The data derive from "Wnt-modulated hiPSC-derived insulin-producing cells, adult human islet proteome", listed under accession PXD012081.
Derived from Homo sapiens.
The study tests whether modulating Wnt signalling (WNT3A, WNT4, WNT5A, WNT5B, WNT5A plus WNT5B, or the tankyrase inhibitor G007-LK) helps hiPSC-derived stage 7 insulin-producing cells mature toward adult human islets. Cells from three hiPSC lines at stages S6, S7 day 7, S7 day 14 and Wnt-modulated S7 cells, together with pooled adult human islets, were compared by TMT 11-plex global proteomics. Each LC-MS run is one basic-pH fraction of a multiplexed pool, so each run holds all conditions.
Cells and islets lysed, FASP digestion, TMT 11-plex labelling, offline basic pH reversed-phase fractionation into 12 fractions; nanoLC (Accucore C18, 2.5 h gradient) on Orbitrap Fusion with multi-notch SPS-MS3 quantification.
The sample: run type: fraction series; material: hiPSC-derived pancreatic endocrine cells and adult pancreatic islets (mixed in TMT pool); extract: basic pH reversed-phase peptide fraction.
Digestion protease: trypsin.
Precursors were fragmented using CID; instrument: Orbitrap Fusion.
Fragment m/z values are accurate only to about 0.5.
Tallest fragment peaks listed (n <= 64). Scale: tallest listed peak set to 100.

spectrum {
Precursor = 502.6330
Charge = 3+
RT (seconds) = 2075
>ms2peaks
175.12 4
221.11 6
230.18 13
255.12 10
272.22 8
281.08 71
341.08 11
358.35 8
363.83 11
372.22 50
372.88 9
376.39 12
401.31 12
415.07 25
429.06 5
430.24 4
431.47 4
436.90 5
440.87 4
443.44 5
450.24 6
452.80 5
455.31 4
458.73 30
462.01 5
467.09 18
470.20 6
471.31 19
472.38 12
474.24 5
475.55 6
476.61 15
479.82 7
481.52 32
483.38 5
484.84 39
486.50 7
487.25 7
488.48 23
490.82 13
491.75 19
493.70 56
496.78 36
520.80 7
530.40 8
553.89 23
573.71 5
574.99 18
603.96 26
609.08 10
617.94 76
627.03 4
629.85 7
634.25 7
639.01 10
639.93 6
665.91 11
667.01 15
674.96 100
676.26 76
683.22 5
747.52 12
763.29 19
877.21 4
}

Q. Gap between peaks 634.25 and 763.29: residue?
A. The peaks are 129.04 apart, matching glutamate (E) with residue mass 129.04.

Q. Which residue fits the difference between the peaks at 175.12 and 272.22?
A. The interval measures 97.10 and matches proline (P), residue mass 97.05.

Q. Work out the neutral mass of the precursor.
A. Computed: 1504.877 Da. Method: (m/z − 1.00728) × 3.

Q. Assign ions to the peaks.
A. 175.12 y1 | 272.22 y2 | 372.22 y4^2+ | 436.90 y5^2+ | 574.99 y7^2+ | 358.35 b1 | 471.31 b2 | 634.25 b3 | 763.29 b4 | 617.94 b6^2+ | 255.12 y2-NH3 | 609.08 b6-H2O^2+ | 443.44 a2 | 496.78 parent-H2O^3+

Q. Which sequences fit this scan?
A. (+229.16)-QLYENK(+229.16)PR
Confidence: near certain, 99%

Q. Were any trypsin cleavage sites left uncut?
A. No missed cleavages.

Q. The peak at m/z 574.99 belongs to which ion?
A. At m/z 574.99 the ion is y7^2+, which denotes the last 7 residues (LYENKPR), charge 2+.

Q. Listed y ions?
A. y1, y2, y4, y5 and y7.

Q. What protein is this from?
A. Neurotensin/neuromedin N (NTS, P30990), residues 151 to 158.